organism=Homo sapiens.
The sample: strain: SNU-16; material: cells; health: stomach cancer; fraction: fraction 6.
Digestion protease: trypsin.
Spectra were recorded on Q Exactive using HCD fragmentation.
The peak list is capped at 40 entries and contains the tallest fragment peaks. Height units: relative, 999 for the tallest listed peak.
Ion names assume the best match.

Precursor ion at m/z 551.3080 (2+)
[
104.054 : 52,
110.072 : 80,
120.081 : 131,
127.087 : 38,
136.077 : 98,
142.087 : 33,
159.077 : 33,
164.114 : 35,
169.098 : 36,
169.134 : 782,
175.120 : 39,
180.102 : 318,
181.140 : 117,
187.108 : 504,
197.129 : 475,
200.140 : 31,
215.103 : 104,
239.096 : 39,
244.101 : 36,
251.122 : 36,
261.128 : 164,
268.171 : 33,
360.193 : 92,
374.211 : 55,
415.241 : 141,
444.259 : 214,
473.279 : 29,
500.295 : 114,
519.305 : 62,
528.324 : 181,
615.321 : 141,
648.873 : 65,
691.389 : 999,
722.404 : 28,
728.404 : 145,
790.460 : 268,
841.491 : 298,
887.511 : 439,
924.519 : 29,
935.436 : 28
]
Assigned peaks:
- 691.389: y5
- 169.134: internal VP-CO
- 187.108: a2
- 197.129: internal VP
- 887.511: y7
- 790.460: y6
- 444.259: y7 2+
- 528.324: y4
- 415.241: y3
- 120.081: immonium F
- 181.140: y1
- 215.103: b2
- 136.077: immonium Y
- 360.193: internal PVY
- 164.114: y1-NH3
- 268.171: y2
- 473.279: internal PVYL
Call: DVPVYLFSR(+6.02) - 0.99
Modifications: a heavy SILAC label on R9
Molecular formula: C46[13C]6H78N12O14
Matched intensity: 71%
Cleavages seen: 7 of 8
Organism: Homo sapiens
Precursor neutral mass: 1100.601 Da
Stretches of unproven order: D1-V2